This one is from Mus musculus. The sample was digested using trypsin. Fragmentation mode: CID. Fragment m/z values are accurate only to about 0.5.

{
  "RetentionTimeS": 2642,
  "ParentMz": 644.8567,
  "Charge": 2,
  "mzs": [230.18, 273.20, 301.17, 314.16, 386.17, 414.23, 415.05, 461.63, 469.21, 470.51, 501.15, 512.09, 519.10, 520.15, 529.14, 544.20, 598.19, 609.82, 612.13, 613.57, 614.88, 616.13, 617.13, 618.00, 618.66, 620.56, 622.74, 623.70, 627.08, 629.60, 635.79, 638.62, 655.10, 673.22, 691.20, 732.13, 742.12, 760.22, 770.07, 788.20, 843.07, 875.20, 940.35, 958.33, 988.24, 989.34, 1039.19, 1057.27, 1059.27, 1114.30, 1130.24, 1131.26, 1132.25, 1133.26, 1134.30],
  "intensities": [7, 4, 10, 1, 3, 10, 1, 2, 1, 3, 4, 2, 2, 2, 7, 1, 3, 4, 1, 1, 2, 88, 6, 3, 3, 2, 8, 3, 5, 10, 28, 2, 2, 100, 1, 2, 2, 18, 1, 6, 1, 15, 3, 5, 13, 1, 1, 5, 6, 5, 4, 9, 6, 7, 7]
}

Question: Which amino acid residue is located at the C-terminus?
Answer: It is arginine (R).

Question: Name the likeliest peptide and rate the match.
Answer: [TMT6plex]-ALSDGSPTVGR (very high)

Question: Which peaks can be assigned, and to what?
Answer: y7 = 673.22, y6 or b4 = 616.13, parent-H2O²⁺ = 635.79, b6 = 760.22, y9 = 875.20, y10 = 988.24, b1 = 301.17, b2 = 414.23, y5 = 529.14, y8 = 788.20, b8 = 958.33, b9 = 1057.27, b10 = 1114.30, b3 = 501.15, b8-H2O = 940.35, a2 = 386.17, y5-NH3 = 512.09, y10 13C = 989.34

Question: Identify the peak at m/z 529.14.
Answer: The peak at m/z 529.14 is assigned to y5, which represents the last 5 residues (PTVGR), charge 1+.

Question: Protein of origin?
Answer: FHF complex subunit HOOK-interacting protein 1B (Fhip1b, Q3U2I3), residues 239 to 249.

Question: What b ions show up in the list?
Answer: b1, b2, b3, b6, b8, b9 and b10.